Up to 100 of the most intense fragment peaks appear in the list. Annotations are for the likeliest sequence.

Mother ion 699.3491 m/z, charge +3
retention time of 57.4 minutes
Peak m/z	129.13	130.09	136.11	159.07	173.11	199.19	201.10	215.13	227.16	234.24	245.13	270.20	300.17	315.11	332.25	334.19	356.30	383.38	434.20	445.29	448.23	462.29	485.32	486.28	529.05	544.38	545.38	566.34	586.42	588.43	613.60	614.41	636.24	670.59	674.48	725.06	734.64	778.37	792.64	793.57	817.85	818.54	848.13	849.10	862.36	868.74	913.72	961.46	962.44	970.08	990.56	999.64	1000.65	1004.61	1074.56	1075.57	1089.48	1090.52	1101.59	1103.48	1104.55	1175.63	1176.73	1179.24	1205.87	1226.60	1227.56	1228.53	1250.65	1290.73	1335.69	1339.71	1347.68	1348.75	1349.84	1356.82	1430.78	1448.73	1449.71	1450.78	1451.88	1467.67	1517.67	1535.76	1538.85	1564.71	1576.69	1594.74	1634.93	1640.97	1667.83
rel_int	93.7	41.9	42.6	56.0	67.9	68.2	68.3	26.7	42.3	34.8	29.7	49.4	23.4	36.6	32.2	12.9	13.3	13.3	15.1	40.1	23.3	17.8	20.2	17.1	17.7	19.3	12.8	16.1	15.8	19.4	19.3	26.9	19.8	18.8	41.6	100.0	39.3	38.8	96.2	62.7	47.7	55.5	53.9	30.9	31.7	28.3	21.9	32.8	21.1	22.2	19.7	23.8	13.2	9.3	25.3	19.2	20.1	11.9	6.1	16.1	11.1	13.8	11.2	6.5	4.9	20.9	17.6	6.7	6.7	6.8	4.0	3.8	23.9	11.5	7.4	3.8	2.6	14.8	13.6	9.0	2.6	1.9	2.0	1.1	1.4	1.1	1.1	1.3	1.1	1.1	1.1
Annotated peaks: 332.25 -> y3 +GKK, 445.29 -> y4 +L, 544.38 -> y5 +V, 1074.56 -> y10, 1175.63 -> y11 +T, 588.43 -> y11^2, 1290.73 -> y12 +D, 1347.68 -> y13 +G, 674.48 -> y13^2, 1448.73 -> y14 +T, 725.06 -> y14^2, 1634.93 -> y15 +W, 817.85 -> y15^2, 201.10 -> b2 +AE, 315.11 -> b3 +N, 462.29 -> b4 +F, 129.13 -> y1-18, 485.32 -> y9-18^2, 529.05 -> y10-18^2, 1430.78 -> y14-18, 173.11 -> a2, 434.20 -> a4, 159.07 -> Imm-W, 1075.57 -> y10 13C, 1176.73 -> y11 13C, 1348.75 -> y13 13C, 1449.71 -> y14 13C
Call: AENFWTGDTSSDQLVLGKK (prob. 0.99)
Calculated mass: 2095.0222 Da; Explained intensity: 38%; Precursor neutral mass: 2095.025 Da; Order taken from the database: A1-E2, S10-L14, G17-K19

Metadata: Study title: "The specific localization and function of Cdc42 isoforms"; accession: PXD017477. Sample organism: Homo sapiens. Proteins were proteolysed with trypsin. Recorded with HCD fragmentation (instrument: Orbitrap Fusion). Fragments were measured at unit resolution, so match them within 0.5 m/z.